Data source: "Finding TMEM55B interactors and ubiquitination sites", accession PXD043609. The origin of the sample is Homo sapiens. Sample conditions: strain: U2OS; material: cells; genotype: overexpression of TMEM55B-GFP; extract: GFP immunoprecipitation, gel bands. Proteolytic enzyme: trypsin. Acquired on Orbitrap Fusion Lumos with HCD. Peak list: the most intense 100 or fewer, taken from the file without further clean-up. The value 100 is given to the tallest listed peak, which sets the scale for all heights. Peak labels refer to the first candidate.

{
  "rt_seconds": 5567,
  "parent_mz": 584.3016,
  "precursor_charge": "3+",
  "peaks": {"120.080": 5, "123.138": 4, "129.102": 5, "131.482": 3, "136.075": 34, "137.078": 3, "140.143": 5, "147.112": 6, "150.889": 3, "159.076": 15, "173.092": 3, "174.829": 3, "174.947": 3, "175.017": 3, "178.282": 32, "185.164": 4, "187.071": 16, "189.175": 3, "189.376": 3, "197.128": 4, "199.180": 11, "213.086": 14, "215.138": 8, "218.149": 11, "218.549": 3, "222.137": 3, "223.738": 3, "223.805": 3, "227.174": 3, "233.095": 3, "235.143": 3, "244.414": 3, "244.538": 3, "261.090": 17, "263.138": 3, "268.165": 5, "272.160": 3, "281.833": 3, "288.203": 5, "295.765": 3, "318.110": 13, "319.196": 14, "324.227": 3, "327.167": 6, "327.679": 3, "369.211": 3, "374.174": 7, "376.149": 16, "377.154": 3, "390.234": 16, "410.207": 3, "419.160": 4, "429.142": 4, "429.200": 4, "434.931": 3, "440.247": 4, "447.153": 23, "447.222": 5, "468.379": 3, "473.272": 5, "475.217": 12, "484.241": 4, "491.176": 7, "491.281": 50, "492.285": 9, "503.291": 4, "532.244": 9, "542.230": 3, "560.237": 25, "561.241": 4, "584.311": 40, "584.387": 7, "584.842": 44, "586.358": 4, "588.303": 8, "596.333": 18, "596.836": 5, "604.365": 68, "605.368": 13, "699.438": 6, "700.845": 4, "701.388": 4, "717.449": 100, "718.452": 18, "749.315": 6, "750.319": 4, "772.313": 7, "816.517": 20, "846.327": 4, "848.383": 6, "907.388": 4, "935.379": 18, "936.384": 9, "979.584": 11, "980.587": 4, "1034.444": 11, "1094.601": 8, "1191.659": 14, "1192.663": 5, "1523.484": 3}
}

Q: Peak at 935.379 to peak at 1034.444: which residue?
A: The spacing comes out at 99.065. That corresponds to valine (V), residue mass 99.068.

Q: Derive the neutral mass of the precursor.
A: The expression (m/z − 1.00728) × 3 evaluates to 1749.883 Da.

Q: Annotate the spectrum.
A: y1 +K (147.112); y2 +A (218.149); y3 +T (319.196); y4 +A (390.234); y5 +T (491.281); y6 +L (604.365); y7 +L (717.449); y8 +V (816.517); y9 +Y (979.584); y10 +D (1094.601); y11 +P (1191.659); y11++ (596.333); b2 +DA (187.071); b3 +M (318.110); b4 +E (447.153); b5 +L (560.237); b7 +PD (772.313); b8 +Y (935.379); b9 +V (1034.444); y1-H2O (129.102); y5-H2O (473.272); y6-H2O (586.358); y7-H2O (699.438); b4-H2O (429.142); b5-H2O (542.230); a2 (159.076); a4 (419.160); a5 (532.244); a8 (907.388); int TA (173.092); int LT-H2O (197.128); int LL-CO (199.180); int PD (213.086); int LT (215.138); int LL (227.174); int ME-CO (233.095); int YV-CO (235.143); int ME (261.090); int YV (263.138); int MEL (374.174); int PDY (376.149); int PDYV (475.217); int PDYVL (588.303); int PDYVLL (701.388); Imm-Y (136.075); Imm-Y iso1 (137.078); int PDY iso1 (377.154); y5 iso1 (492.285); b5 iso1 (561.241); y11++ iso1 (596.836); y6 iso1 (605.368); y7 iso1 (718.452); b8 iso1 (936.384); y9 iso1 (980.587); y11 iso1 (1192.663)

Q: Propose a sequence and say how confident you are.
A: DAMELPDYVLLTATAK, secure

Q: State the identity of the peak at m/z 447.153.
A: That peak, m/z 447.153, is b4: the first 4 residues (DAME), charge 1+.

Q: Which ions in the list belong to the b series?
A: b2, b3, b4, b5, b7, b8 and b9.

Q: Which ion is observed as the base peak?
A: The peak at m/z 717.449 is assigned to y7, which represents the last 7 residues (LLTATAK), charge 1+.

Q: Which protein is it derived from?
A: Liprin-beta-1 (PPFIBP1, Q86W92), residues 884 to 899.